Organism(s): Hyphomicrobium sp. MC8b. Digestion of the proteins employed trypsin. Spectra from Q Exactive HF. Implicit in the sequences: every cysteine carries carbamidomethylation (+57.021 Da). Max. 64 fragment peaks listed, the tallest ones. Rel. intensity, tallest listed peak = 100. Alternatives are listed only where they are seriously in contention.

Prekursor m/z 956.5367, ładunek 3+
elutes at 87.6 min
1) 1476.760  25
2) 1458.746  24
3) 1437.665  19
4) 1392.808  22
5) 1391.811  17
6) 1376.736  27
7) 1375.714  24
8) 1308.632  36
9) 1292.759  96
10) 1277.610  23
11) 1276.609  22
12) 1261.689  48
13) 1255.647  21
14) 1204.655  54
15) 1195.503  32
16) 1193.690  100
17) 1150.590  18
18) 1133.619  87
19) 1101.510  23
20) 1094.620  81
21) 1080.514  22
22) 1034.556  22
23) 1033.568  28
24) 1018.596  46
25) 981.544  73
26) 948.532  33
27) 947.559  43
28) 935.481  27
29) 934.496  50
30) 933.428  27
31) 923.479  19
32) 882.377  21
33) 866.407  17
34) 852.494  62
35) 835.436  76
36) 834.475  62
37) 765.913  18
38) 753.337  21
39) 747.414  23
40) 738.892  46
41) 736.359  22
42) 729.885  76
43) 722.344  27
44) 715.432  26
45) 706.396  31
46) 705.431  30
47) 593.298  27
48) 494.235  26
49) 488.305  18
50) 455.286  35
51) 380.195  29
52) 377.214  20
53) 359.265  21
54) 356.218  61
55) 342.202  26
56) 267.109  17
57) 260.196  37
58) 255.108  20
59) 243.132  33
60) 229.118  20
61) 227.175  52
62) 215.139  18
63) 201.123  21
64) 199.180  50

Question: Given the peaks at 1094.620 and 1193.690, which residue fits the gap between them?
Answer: Between the peaks lies a gap of 99.070, matching valine (V), for which the residue mass is 99.068.

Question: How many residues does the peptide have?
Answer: A total of 26 residues.

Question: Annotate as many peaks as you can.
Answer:
199.180 a2
201.123 internal TV
215.139 internal LE-28
227.175 b2
229.118 internal EV
243.132 internal LE
260.196 y2
267.109 internal HE
342.202 internal LEV
356.218 b3
359.265 y3
380.195 internal LHE
455.286 b4
488.305 y4
494.235 internal IEHN
705.431 b6
715.432 y6
729.885 b14-18^2
738.892 b14^2
834.475 b7
852.494 y7
947.559 b8
981.544 y8
1018.596 b9
1094.620 y9
1133.619 b10
1193.690 y10
1204.655 b11
1261.689 b12
1292.759 y11
1375.714 b13
1391.811 y12
1392.808 y12 M+1
1458.746 b14-18
1476.760 b14

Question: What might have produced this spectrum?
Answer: {"LLEVLHELADAGNTVVVIEHNLEVIK": 0.99}

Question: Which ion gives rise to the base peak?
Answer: It is y10 at m/z 1193.690: the last 10 residues (VIEHNLEVIK), charge 1+.

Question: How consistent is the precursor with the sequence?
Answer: Computed m/z 956.5341, giving +2.7 ppm error.